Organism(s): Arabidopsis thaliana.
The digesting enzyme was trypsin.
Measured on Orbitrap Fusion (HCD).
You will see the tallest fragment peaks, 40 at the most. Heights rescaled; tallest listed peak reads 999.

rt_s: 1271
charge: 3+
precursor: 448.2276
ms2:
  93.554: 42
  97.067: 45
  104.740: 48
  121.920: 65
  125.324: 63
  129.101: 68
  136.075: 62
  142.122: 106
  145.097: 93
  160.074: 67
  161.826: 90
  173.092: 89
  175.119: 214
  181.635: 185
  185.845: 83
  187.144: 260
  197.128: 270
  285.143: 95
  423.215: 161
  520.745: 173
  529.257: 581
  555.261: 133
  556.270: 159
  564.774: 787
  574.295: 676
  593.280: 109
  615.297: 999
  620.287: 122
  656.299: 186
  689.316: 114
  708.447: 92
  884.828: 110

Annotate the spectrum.
175.119 is y1 +R, 574.295 is y5, 689.316 is y6 +D, 423.215 is y7++ +R, 529.257 is y9++ +PD, 564.774 is y10++ +A, 615.297 is y11++ +T, 520.745 is y9-NH3++, 197.128 is b2-H2O, 187.144 is a2, 145.097 is internal TA-CO, 173.092 is internal TA

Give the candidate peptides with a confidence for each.
- ITAPDRDPTSNR	99%